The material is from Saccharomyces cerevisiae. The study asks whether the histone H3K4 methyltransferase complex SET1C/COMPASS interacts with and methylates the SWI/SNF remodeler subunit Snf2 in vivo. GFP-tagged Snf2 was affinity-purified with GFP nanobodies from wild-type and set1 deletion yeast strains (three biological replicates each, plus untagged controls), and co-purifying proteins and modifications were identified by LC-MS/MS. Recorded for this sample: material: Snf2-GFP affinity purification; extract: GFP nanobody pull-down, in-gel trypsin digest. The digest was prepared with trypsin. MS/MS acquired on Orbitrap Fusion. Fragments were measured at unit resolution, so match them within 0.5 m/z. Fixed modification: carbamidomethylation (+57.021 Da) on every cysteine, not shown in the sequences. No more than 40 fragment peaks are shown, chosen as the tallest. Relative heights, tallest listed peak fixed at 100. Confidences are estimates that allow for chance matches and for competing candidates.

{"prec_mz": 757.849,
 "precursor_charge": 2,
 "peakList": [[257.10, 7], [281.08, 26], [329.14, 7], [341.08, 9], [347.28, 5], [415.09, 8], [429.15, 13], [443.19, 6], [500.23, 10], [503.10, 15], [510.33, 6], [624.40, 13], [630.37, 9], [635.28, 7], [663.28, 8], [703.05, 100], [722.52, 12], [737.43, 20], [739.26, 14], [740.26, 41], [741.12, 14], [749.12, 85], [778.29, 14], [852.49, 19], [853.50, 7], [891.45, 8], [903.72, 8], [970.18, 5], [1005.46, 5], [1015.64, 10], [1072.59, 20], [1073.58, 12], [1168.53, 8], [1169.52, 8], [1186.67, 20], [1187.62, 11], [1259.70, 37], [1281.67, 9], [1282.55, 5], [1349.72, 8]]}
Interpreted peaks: precursor-18^2 = 749.12; y10 = 1186.67; y6 = 737.43; y9 = 1072.59; y7 = 852.49; b6 = 778.29; y5 = 624.40; y9 iso1 = 1073.58; y10 iso1 = 1187.62; b4 = 500.23; y8 = 1015.64; b10 = 1281.67; y11 = 1349.72; b5 = 663.28; a3 = 415.09; b7 = 891.45; y10-17 = 1169.52; b9 = 1168.53; y7 iso1 = 853.50; a5 = 635.28; b2 = 329.14; y4 = 510.33; b3 = 443.19; b10 iso1 = 1282.55; b8 = 1005.46; y3 = 347.28
Peptide matches:
#1 [Formyl]-HYNGYDINYISK - very likely
Mods: formylation on the N-terminus; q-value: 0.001; From protein: SWI/SNF chromatin-remodeling complex subunit SWI1 (SWI1, P09547); Measured neutral mass: 1513.683 Da; Residues whose order the peaks leave open: S11-K12